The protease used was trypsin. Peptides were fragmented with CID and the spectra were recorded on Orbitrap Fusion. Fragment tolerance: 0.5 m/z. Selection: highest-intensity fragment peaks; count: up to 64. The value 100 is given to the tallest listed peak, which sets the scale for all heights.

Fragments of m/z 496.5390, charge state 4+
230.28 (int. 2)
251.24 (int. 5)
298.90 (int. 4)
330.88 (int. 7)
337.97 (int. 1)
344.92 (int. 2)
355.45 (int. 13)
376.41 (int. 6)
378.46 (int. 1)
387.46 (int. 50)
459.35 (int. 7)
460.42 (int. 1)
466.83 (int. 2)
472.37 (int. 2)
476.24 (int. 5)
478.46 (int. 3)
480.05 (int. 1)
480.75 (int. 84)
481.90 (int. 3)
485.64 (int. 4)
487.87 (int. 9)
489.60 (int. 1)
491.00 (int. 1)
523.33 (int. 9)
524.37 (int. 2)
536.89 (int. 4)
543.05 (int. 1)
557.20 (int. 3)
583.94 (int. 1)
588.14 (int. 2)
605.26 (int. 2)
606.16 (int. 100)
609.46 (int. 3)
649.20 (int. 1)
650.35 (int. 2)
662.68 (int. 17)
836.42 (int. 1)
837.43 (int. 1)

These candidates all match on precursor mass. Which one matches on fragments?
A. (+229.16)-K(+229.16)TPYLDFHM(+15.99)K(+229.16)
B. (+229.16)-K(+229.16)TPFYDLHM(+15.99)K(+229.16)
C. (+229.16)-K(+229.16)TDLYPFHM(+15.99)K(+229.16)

Answer: B
The number of matched b and y ions is 7 for A, 10 for B and 7 for C.

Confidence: 95%
Fragment matches: 330.88 y3²⁺ | 376.41 y1 | 387.46 y4²⁺ | 487.87 b8³⁺ | 523.33 y2 | 524.37 y2+i | 606.16 b6²⁺ | 662.68 b7²⁺